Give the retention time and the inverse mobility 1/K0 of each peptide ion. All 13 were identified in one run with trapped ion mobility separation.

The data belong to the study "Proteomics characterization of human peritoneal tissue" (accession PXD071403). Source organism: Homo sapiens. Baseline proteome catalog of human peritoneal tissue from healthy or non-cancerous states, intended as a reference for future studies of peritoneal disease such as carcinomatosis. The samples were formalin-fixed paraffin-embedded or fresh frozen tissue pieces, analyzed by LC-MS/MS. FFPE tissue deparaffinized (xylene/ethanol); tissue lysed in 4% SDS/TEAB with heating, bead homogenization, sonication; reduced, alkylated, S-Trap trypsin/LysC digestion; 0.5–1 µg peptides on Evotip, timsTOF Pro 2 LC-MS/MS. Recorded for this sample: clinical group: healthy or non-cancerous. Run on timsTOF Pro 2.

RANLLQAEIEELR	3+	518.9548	59.1	0.816
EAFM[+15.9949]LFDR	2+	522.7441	54.0	0.814
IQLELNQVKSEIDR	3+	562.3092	43.7	0.796
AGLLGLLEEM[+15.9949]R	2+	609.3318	68.3	0.924
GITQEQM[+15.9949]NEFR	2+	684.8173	19.2	0.945
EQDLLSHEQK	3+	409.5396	10.4	0.738
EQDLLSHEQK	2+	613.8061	10.5	0.900
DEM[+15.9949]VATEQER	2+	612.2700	8.7	0.883
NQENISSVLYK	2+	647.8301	36.5	0.923
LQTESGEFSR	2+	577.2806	15.4	0.889
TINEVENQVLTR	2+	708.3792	38.0	0.959
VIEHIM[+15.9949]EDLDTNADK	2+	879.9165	26.3	1.069
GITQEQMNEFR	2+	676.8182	32.1	0.950